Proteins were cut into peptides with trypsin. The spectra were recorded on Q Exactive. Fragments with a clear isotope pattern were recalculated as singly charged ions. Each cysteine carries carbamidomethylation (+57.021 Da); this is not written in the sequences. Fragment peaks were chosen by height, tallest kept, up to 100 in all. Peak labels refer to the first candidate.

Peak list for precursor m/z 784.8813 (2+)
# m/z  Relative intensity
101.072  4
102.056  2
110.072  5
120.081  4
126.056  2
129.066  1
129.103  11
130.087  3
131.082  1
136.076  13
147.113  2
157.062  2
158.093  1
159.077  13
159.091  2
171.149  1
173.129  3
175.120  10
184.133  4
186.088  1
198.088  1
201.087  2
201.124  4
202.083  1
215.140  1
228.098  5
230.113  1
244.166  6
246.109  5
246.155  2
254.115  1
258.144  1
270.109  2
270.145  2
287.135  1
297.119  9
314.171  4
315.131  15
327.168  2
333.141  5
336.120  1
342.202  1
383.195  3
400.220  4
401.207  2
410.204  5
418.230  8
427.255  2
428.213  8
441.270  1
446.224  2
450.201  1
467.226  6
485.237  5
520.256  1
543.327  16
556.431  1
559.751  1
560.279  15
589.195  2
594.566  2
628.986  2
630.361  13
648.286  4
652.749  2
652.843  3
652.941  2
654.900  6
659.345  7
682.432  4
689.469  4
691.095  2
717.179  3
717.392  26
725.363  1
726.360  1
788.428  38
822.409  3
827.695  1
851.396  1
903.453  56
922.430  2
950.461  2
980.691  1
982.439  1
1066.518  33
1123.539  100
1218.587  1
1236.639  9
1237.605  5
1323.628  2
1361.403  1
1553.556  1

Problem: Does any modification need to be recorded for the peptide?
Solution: No.

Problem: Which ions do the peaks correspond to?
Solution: {"y1": 175.120, "y5": 543.327, "y6": 630.361, "y7": 717.392, "y8": 788.428, "y9": 903.453, "y10": 1066.518, "y11": 1123.539, "b2": 159.077, "b3": 246.109, "b4": 333.141, "b5": 446.224, "y1-NH3": 158.093, "b3-H2O": 228.098, "b4-H2O": 315.131, "b5-H2O": 428.213, "b6-H2O": 485.237, "a2": 131.082, "a5": 418.230, "internal SL-CO": 173.129, "internal SL": 201.124, "internal SLG": 258.144, "internal GYD": 336.120, "Y immonium": 136.076}

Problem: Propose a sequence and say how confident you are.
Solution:
1. TGSSLGYDASSPASLR [high, 99%]

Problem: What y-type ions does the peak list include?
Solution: y1, y5, y6, y7, y8, y9, y10 and y11.

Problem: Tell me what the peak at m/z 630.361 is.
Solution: Peak at m/z 630.361, assigned y6: the last 6 residues (SPASLR), charge 1+.

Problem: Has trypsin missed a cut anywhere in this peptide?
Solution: No.